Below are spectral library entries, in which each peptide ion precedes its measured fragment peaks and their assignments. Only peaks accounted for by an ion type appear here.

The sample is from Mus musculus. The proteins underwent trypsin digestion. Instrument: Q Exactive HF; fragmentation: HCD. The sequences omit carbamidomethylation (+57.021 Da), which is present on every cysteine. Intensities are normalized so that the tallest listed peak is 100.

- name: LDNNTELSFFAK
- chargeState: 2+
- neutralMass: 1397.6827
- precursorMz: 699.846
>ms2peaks
147.1130 60 [y1+];
201.1232 100 [a2+];
218.1505 20 [y2+];
229.1182 52 [b2+];
599.3257 26 [y5+];
712.4053 27 [y6+];
841.4466 26 [y7+];
942.5020 30 [y8+]
Match confidence: 0.99

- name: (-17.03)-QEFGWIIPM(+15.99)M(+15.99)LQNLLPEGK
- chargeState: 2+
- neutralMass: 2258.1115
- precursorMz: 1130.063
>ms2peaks
159.0914 56 [imm. W];
204.1340 24 [y2+];
216.1129 6 [GW-CO internal];
244.1082 16 [GW internal];
333.1752 5 [y3+];
388.1496 15 [b3+];
391.1762 22 [FGW internal];
412.2180 5 [y4-H2O+];
430.2288 91 [y4+];
445.1710 45 [b4+];
505.2114 11 [IPM(+15.99)M(+15.99) internal];
543.3130 12 [y5+];
603.2555 60 [a5+];
631.2500 100 [b5+];
633.2687 15 [PM(+15.99)M(+15.99)LQ internal];
669.8571 5 [y12-CH4SO++];
701.8554 11 [y12++];
716.3397 5 [a6+];
744.3339 20 [b6+];
747.3168 10 [PM(+15.99)M(+15.99)LQN internal];
770.4402 7 [y7+];
1338.7073 50 [y12-CH4SO+];
1402.7080 44 [y12+];
1451.7942 10 [y13-CH4SO+];
1515.7898 8 [y13+]
Match confidence: 0.99